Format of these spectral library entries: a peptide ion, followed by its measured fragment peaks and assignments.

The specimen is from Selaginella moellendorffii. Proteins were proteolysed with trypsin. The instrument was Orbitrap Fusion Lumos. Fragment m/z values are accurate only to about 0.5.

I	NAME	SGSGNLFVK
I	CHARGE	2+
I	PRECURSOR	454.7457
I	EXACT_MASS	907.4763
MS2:
productMz:796.5 | y:2
productMz:765.6 | y:3 | ion:y7+i
productMz:764.7 | y:7 | ion:y7
productMz:762.6 | y:4 | ion:b8
productMz:745.5 | y:4 | ion:b8-NH3
productMz:725.6 | y:11
productMz:680.5 | y:22
productMz:678.6 | y:2 | ion:y6+i
productMz:677.6 | y:5 | ion:y6
productMz:673.6 | y:2
productMz:666.5 | y:3
productMz:633.5 | y:2
productMz:607.6 | y:4
productMz:596.7 | y:3
productMz:595.6 | y:9
productMz:586.5 | y:2
productMz:562.5 | y:2
productMz:549.2 | y:2
productMz:548.0 | y:9
productMz:539.6 | y:3
productMz:512.5 | y:3
productMz:448.8 | y:4
productMz:448.0 | y:6
productMz:446.9 | y:12
productMz:446.1 | y:100 | ion:parent-H2O(2+)
productMz:445.2 | y:16
productMz:443.9 | y:4
productMz:443.1 | y:4
productMz:442.0 | y:4
productMz:437.5 | y:7
productMz:436.6 | y:4
productMz:428.5 | y:4
productMz:424.5 | y:3
productMz:416.0 | y:3
productMz:402.2 | y:3
productMz:393.3 | y:4 | ion:y3
productMz:382.9 | y:5
productMz:374.0 | y:7
productMz:365.3 | y:3
productMz:230.2 | y:3
$$$$
Confidence: 0.98

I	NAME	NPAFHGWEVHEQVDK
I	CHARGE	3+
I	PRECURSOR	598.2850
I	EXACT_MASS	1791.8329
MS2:
productMz:954.8 | y:7
productMz:953.7 | y:10
productMz:833.4 | y:6
productMz:825.0 | y:8
productMz:824.2 | y:20 | ion:b14(2+)
productMz:797.4 | y:8
productMz:792.1 | y:23
productMz:791.4 | y:8 | ion:y13(2+)
productMz:757.7 | y:9
productMz:756.7 | y:62
productMz:755.9 | y:33 | ion:y12(2+)
productMz:738.8 | y:6
productMz:683.7 | y:8
productMz:682.8 | y:25 | ion:y11(2+)
productMz:614.1 | y:12 | ion:y10(2+)
productMz:592.5 | y:11 | ion:parent-H2O(3+)
productMz:591.0 | y:6
productMz:590.1 | y:78
productMz:589.3 | y:20
productMz:588.2 | y:11
productMz:587.3 | y:100
productMz:584.4 | y:7
productMz:583.6 | y:6
productMz:581.5 | y:22
productMz:580.8 | y:23
productMz:579.5 | y:6
productMz:578.5 | y:5
productMz:577.3 | y:8
productMz:573.4 | y:12
productMz:572.6 | y:9
productMz:567.3 | y:7 | ion:b5
productMz:561.7 | y:6
productMz:560.7 | y:67 | ion:y14(3+)
productMz:555.4 | y:6
productMz:554.4 | y:6
productMz:553.6 | y:6
productMz:550.4 | y:6
productMz:528.1 | y:18 | ion:y13(3+)
productMz:477.6 | y:40
productMz:428.0 | y:10 | ion:y7(2+)
$$$$
Confidence: 0.99